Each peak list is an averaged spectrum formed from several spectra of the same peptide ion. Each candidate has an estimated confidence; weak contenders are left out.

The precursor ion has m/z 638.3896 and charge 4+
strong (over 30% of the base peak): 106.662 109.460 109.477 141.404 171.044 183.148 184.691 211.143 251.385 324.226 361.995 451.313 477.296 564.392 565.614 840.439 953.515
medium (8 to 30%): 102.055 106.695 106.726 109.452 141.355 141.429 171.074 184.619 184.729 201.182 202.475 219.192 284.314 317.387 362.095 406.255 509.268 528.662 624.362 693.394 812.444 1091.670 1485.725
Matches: {"(itraq8)-TAFSELIPLLAAGSTPLLK(itraq8)": 0.90}
Modified residues: an iTRAQ 8-plex tag on the N-terminus and an iTRAQ 8-plex tag on K19 | Chemical formula: C105[13C]14H200N26[15N]2O32 | Monoisotopic mass: 2549.5294 Da | Intensity explained: 30% | Backbone bonds with an ion: 7 of 18 | From protein: Probable plastid-lipid-associated protein 3, chloroplastic (PAP3, O82291) | Location: 210-228 | Order taken from the database: S4-E5, I7-L17
Annotation: 840.439 b5, 451.313 y1, 953.515 b6, 477.296 b2, 564.392 y2, 324.226 internal LIP, 624.362 b3, 693.394 b4-H2O, 406.255 b1, 102.055 imm(E), 812.444 a5

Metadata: The specimen is from Arabidopsis thaliana. Fragmentation: HCD.